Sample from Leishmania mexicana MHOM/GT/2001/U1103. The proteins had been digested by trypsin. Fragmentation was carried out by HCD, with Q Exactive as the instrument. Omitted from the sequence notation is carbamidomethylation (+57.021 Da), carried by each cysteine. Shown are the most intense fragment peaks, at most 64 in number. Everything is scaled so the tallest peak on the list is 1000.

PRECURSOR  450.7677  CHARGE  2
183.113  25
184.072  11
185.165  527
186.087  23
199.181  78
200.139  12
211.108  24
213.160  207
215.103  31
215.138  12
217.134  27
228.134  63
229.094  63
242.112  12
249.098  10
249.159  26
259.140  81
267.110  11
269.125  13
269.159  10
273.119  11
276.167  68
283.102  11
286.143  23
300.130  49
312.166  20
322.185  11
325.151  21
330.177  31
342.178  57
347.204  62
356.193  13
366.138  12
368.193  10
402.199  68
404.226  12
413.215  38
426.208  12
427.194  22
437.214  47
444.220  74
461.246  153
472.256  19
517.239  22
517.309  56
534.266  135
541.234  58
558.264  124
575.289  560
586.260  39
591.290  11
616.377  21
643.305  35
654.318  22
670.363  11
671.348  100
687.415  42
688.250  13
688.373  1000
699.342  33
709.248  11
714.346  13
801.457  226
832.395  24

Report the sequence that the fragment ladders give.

The precursor m/z of 450.7677 at charge 2+ translates to a neutral mass of 899.521 Da.

In the y series, reading runs from the C-terminus and begins at water plus a proton (19.018):
y2 276.167: +257.149 = a gap that may be E + K, or R + T (this step gives no order)
y3 347.204: +71.037 = A
y4 461.246: +114.042 = N
y5 575.289: +114.043 = N
y6 688.373: +113.084 = L/I
y7 801.457: +113.084 = L/I
What remains between the final y ion and the whole peptide (MH+)? 99.07 = V

So far the sequence reads VLLNNA{257.149}, with masses in place of the unread parts. I and L are not distinguished.

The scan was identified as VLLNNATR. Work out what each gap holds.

TR weighs 257.149, for the gap of 257.149.
Whole peptide: calculated 899.519 Da, measured 899.521.

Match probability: 0.99
Fragment assignments:
276.167 y2
347.204 y3
461.246 y4
575.289 y5
688.373 y6
801.457 y7
213.160 b2
259.140 y2-NH3
330.177 y3-NH3
444.220 y4-NH3
558.264 y5-NH3
670.363 y6-H2O
671.348 y6-NH3
185.165 a2
186.087 int(NA)
200.139 int(LN-CO)
228.134 int(LN)
229.094 int(NN)
300.130 int(NNA)
342.178 int(LNN)
413.215 int(LNNA)